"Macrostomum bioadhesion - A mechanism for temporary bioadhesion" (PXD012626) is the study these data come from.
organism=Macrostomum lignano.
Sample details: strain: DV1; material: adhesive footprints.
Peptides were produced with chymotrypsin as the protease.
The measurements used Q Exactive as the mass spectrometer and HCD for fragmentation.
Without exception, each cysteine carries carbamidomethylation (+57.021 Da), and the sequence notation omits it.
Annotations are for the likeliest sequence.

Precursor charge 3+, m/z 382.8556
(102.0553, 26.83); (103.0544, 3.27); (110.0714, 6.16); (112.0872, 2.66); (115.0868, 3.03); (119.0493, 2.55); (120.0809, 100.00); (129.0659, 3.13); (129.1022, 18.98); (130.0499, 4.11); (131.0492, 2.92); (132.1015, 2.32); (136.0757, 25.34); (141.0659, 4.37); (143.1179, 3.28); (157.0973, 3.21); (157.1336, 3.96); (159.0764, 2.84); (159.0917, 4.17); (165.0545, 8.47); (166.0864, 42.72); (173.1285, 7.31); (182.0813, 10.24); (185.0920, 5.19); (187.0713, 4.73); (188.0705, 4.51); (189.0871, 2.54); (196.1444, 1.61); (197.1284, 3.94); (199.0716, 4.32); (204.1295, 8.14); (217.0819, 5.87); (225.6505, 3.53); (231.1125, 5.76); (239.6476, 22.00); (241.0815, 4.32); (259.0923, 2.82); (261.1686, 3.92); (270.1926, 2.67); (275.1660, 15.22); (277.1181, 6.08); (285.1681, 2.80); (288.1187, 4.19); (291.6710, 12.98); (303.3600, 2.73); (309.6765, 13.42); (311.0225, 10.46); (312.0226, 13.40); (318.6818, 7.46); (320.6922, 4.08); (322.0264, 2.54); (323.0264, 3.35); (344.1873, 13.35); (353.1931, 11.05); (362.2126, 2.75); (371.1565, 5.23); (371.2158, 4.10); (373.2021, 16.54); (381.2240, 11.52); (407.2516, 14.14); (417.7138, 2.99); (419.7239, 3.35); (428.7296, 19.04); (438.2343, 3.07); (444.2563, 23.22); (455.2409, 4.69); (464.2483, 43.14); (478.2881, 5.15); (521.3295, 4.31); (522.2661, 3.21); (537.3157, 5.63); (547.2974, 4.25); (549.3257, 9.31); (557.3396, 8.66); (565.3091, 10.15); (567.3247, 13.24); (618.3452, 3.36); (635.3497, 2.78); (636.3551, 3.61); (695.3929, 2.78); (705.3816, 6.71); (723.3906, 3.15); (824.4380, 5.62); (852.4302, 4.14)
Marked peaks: {"imm. E": 102.06, "imm. H": 110.07, "imm. R-NH3": 112.09, "imm. F": 120.08, "y1": 166.09, "b3++": 204.13, "b4++": 239.65, "b2": 270.19, "b5++": 275.17, "y2-H2O": 277.12, "b6-H2O++": 309.68, "b6++": 318.68, "b7-H2O++": 353.19, "b3": 407.25, "b8-H2O++": 417.71, "b4": 478.29, "a5": 521.33, "b5": 549.33, "b6-H2O": 618.35, "b6": 636.36, "a7": 695.39, "b7-H2O": 705.38, "b7": 723.39, "a8": 824.44, "b8": 852.43}
Proposed peptide: RIHAASSEEF
P(correct): 99%
Modified residues: none | Formula: C49H75N15O17 | Monoisotopic mass: 1145.5465 Da | Matched intensity: 44% | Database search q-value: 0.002 | Observed mass: 1145.545 Da